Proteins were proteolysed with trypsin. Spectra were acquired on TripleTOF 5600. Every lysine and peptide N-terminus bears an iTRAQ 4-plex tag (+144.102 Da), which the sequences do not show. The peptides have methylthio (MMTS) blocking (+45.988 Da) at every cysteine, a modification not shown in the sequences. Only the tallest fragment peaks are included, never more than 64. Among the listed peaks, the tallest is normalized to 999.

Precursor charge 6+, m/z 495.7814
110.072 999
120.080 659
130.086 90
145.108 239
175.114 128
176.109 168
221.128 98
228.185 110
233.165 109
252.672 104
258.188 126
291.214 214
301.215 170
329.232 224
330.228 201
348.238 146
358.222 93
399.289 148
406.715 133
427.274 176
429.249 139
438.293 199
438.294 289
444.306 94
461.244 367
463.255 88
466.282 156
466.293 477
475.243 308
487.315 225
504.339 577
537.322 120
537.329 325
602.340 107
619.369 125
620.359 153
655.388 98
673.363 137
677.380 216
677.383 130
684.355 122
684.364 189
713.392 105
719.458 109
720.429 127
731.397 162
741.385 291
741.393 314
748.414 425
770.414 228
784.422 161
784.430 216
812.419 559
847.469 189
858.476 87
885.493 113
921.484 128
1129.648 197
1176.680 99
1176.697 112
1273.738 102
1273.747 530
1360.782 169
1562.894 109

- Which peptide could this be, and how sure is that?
  LAHAM[+15.9949]GAHVVLFTTSPGKVEDGKR
Assignment confidence: very high

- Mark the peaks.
  504.339: y(3) +GKR, 252.672: y(3)^2+, 619.369: y(4) +D, 748.414: y(5) +E, 847.469: y(6) +V, 1176.697: y(8) +GK, 1273.747: y(9) +P, 1360.782: y(10) +S, 1562.894: y(12) +TT, 329.232: b(2) +LA, 466.293: b(3) +H, 537.329: b(4) +A, 684.364: b(5) +M[+15.9949], 741.385: b(6) +G, 812.419: b(7) +A, 406.715: b(7)^2+, 475.243: b(8)^2+ +H, 784.430: b(20)^3+, 487.315: y(3)-NH3, 602.340: y(4)-NH3, 677.383: b(6)-CH4SO, 438.294: a(3), 713.392: a(6), 330.228: internal GK, 463.255: internal LFTT, 655.388: internal PGKVE, 770.414: internal PGKVED, 110.072: imm. H, 120.080: imm. F

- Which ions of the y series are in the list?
  y3, y4, y5, y6, y8, y9, y10 and y12.

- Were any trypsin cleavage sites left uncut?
  Yes; the enzyme missed 2, after K18 and K23.

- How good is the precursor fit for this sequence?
  Error in ppm: +5.6 (calculated m/z 495.7786).